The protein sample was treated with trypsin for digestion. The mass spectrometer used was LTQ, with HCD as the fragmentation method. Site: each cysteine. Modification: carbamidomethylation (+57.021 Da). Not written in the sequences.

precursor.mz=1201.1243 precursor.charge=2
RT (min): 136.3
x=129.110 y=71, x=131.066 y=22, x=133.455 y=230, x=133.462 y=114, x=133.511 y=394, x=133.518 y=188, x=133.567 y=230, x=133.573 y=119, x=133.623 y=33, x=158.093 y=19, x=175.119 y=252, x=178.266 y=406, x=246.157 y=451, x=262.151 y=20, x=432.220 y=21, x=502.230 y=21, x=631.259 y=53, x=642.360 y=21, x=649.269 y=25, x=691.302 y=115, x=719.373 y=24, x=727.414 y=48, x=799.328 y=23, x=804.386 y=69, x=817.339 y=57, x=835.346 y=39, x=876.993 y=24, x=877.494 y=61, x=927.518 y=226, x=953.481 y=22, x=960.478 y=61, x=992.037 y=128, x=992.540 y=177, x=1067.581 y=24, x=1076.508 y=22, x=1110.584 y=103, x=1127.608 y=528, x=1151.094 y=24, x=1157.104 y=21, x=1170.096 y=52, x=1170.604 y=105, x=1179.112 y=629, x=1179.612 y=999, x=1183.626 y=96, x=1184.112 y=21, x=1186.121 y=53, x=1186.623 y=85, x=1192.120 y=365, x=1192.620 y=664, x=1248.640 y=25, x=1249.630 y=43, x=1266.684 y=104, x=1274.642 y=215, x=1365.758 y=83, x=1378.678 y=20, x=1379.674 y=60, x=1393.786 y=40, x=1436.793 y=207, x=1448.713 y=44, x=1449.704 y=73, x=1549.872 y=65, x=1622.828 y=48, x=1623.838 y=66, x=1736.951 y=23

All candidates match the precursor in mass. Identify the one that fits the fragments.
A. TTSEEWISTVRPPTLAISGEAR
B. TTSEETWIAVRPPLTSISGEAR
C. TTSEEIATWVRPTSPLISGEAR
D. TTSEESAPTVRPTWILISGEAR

The peptide is TTSEETWIAVRPPLTSISGEAR (B). Matching b and y ions: 5 for A, 13 for B, 8 for C and 5 for D.

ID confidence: confident
Identified fragments:
175.119 y1
246.157 y2
432.220 y4
719.373 y7
1127.608 y11
642.360 y12^2
727.414 y14^2
876.993 y16^2
927.518 y17^2
992.037 y18^2
649.269 b6
835.346 b7
1274.642 b11
158.093 y1-NH3
502.230 y5-NH3
1110.584 y11-NH3
1266.684 y12-NH3
1365.758 y13-NH3
1436.793 y14-NH3
1549.872 y15-NH3
631.259 b6-H2O
817.339 b7-H2O
1192.120 prec-H2O^2
1192.620 prec-NH3^2
992.540 y18^2 iso1